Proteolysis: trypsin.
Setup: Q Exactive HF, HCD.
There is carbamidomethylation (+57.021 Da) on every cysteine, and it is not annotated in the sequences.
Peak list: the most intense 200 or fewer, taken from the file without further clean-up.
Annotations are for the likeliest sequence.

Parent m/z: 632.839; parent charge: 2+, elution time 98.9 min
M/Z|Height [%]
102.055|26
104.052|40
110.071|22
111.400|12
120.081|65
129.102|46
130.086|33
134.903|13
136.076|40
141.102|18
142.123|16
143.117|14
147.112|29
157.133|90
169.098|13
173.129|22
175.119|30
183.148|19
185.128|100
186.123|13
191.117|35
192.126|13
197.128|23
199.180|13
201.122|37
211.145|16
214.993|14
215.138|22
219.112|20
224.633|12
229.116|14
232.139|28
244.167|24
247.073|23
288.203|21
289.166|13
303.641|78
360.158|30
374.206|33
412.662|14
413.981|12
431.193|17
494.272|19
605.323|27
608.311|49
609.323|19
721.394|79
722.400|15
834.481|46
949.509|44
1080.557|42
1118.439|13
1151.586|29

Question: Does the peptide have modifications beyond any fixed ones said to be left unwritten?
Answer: No modifications to list.

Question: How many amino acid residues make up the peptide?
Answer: The peptide is 11 residues long.

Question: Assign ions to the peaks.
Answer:
104.052: M immonium
136.076: Y immonium
157.133: a2
175.119: y1
185.128: b2
201.122: int(DI-CO)
229.116: int(DI)
232.139: y2
247.073: int(MD)
360.158: int(MDI)
431.193: b4
494.272: y4
608.311: y5
721.394: y6
722.400: y6 isotope
834.481: y7
949.509: y8
1080.557: y9
1151.586: y10

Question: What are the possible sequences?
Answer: IAMDILNYVGR [99%]

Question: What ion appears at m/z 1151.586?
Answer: Assignment for m/z 1151.586: y10, i.e. the last 10 residues (AMDILNYVGR), charge 1+.

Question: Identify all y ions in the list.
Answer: y1, y2, y4, y5, y6, y7, y8, y9 and y10.

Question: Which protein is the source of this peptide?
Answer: Afadin- and alpha-actinin-binding protein (SSX2IP, Q9Y2D8, Homo sapiens), residues 224 to 234.

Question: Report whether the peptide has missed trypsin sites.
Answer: No, none.